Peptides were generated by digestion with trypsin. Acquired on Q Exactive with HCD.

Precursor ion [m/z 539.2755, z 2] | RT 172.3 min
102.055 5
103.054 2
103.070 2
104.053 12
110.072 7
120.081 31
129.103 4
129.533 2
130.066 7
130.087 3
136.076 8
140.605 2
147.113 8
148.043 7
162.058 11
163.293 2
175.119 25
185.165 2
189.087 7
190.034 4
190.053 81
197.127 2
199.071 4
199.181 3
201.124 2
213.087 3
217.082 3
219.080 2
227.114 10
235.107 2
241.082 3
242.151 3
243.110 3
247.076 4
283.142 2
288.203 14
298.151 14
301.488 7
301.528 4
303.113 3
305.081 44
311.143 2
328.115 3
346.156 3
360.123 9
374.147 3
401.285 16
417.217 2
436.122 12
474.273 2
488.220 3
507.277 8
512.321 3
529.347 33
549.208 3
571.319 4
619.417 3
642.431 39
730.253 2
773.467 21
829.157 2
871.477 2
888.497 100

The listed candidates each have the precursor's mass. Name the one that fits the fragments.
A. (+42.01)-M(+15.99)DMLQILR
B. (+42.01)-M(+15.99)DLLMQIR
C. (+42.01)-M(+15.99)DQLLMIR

Option: A; peptide: (+42.01)-M(+15.99)DMLQILR.

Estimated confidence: very high, 99%
Fragment ions:
- 175.119: y1
- 288.203: y2
- 401.285: y3
- 529.347: y4
- 642.431: y5
- 773.467: y6
- 888.497: y7
- 190.053: b1
- 305.081: b2
- 436.122: b3
- 549.208: b4
- 512.321: y4-NH3
- 871.477: y7-NH3
- 241.082: b2-CH4SO
- 162.058: a1
- 507.277: precursor-CH4SO^2
- 219.080: internal-DM-CO
- 242.151: internal-LQ
- 247.076: internal-DM
- 488.220: internal-DMLQ
- 104.053: imm(M)